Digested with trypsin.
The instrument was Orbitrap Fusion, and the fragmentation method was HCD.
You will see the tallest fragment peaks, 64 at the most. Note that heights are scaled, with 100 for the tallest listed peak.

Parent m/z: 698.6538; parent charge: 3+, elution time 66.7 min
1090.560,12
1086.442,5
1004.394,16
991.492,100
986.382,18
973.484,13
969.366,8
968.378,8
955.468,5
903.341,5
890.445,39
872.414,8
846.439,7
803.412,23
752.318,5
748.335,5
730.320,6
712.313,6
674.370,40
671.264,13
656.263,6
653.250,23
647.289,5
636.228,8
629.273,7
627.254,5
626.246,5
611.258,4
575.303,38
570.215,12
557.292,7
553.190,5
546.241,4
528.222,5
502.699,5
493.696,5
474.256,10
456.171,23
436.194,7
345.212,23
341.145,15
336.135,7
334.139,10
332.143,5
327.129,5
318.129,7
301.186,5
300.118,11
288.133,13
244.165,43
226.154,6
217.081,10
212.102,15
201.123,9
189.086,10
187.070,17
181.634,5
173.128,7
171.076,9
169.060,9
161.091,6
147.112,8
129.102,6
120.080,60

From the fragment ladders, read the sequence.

The precursor has m/z 698.6538 and charge 3+, which gives a neutral mass of 2092.940 Da.

The y ladder begins at 19.018 (water plus a proton) and is read from the C-terminus:
y1 147.112: +128.094 = K
y2 244.165: +97.053 = P
y3 345.212: +101.047 = T
y4 474.256: +129.044 = E
y5 575.303: +101.047 = T
y6 674.370: +99.067 = V
y7 803.412: +129.042 = E
y8 890.445: +87.033 = S
y9 991.492: +101.047 = T
y10 1090.560: +99.068 = V
The last y ion falls 1003.39 short of MH+, which corresponds to an unread stretch

The b ions, taken from the N-terminus, build up from a proton (1.007):
b? 187.070: +186.063 = a gap consistent with W, or A + D, or E + G
b? 334.139: +147.069 = F
b? 903.341: +569.202 = an unread stretch
b? 1004.394: +101.053 = T

Together the steps give <186.063>F<569.202>TVTSEVTETPK, with each open stretch written as its mass.

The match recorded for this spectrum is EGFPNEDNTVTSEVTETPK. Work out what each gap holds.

EG weighs 186.064, for the gap of 186.063.
PNEDN weighs 569.208, for the gap of 569.202.
The whole peptide comes to 2092.944 Da, against 2092.940 measured.

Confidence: 99%
Fragment assignments: 147.112 [y1+], 244.165 [y2+], 345.212 [y3+], 474.256 [y4+], 575.303 [y5+], 674.370 [y6+], 803.412 [y7+], 890.445 [y8+], 991.492 [y9+], 1090.560 [y10+], 187.070 [b2+], 334.139 [b3+], 903.341 [b8+], 1004.394 [b9+], 129.102 [y1-H2O+], 226.154 [y2-H2O+], 557.292 [y5-H2O+], 973.484 [y9-H2O+], 169.060 [b2-H2O+], 656.263 [b6-H2O+], 986.382 [b9-H2O+], 1086.442 [b10-NH3+], 161.091 [internal-TS-CO], 171.076 [internal-TS-H2O], 173.128 [internal-TV-CO], 189.086 [internal-TS], 201.123 [internal-TV], 212.102 [internal-PN], 217.081 [internal-SE], 300.118 [internal-TSE-H2O], 318.129 [internal-TSE], 332.143 [internal-TET], 341.145 [internal-PNE], 456.171 [internal-PNED], 570.215 [internal-PNEDN], 671.264 [internal-PNEDNT], 120.080 [imm F]